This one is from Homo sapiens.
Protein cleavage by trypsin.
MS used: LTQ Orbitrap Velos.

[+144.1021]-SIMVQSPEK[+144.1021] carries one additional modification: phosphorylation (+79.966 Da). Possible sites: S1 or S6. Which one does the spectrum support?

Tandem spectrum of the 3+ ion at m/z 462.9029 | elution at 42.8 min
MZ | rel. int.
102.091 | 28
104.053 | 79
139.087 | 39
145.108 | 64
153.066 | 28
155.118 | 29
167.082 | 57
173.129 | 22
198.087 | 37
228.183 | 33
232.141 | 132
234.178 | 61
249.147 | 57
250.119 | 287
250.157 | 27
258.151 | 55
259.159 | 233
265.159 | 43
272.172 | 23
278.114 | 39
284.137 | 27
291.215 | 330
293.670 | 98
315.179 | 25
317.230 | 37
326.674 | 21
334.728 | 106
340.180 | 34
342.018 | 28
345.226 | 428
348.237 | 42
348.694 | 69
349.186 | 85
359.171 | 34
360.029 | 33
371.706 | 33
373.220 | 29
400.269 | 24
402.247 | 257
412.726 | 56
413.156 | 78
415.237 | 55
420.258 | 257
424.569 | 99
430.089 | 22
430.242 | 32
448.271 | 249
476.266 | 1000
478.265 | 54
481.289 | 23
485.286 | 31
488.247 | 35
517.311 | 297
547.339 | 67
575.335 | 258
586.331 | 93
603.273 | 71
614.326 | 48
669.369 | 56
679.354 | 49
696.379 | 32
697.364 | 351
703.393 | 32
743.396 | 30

The location is S6: [+144.1021]-SIMVQS[+79.9663]PEK[+144.1021]. Fits S6, not S1: b(2)+ at 345.226, b(3)+ at 476.266 and b(4)+ at 575.335.

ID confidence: almost certain
Matched peaks: {"M immonium": 104.053, "intact tag": 145.108, "b(1)+": 232.141, "y(3)-H2O++": 250.157, "y(3)++": 259.159, "y(1)+": 291.215, "y(4)-H3PO4++": 293.670, "a(2)+": 317.230, "b(2)+": 345.226, "y(2)-H2O+": 402.247, "y(2)+": 420.258, "prec-H3PO4+++": 430.242, "a(3)+": 448.271, "b(3)+": 476.266, "y(3)+": 517.311, "a(4)+": 547.339, "b(4)+": 575.335, "y(4)-H3PO4+": 586.331, "b(5)+": 703.393}